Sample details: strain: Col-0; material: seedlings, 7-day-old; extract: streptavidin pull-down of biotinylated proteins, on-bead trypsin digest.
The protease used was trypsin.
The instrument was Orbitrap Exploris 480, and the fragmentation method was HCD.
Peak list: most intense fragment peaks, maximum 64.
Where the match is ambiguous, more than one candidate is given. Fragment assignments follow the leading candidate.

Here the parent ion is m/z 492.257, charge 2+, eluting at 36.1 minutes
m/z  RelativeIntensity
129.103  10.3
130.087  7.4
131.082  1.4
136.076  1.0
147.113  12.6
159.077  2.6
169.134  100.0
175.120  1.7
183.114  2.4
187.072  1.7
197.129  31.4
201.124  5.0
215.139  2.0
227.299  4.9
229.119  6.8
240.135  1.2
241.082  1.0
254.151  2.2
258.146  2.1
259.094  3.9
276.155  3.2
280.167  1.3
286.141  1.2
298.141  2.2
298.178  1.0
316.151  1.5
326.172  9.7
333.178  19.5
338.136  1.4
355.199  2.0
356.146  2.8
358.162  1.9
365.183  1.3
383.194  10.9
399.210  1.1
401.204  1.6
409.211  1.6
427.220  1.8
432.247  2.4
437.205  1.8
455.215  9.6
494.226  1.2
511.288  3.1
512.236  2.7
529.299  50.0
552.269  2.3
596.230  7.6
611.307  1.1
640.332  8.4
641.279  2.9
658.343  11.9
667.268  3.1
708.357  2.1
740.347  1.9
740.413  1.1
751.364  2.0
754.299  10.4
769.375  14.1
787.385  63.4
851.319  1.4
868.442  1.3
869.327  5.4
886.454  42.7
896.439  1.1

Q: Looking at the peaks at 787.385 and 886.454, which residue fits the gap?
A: Difference 99.069, in line with valine (V) (residue mass 99.068).

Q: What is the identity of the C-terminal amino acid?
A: K (lysine).

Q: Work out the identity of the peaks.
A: 147.113 -> y1 | 276.155 -> y2 | 333.178 -> y3 | 432.247 -> y4 | 529.299 -> y5 | 658.343 -> y6 | 787.385 -> y7 | 886.454 -> y8 | 197.129 -> b2 | 326.172 -> b3 | 455.215 -> b4 | 552.269 -> b5 | 708.357 -> b7 | 129.103 -> y1-H2O | 130.087 -> y1-NH3 | 258.146 -> y2-H2O | 316.151 -> y3-NH3 | 511.288 -> y5-H2O | 640.332 -> y6-H2O | 769.375 -> y7-H2O | 868.442 -> y8-H2O | 437.205 -> b4-H2O | 169.134 -> a2 | 298.178 -> a3 | 427.220 -> a4 | 159.077 -> int(GE-CO) | 187.072 -> int(GE) | 201.124 -> int(VE-CO) | 229.119 -> int(VE) | 241.082 -> int(EE-H2O) | 254.151 -> int(PVG) | 259.094 -> int(EE) | 286.141 -> int(VGE) | 338.136 -> int(EEP-H2O) | 356.146 -> int(EEP) | 358.162 -> int(VEE) | 383.194 -> int(EPVG)

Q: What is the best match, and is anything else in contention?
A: PVEEPVGEK
Match confidence: 0.99
Alternatives: none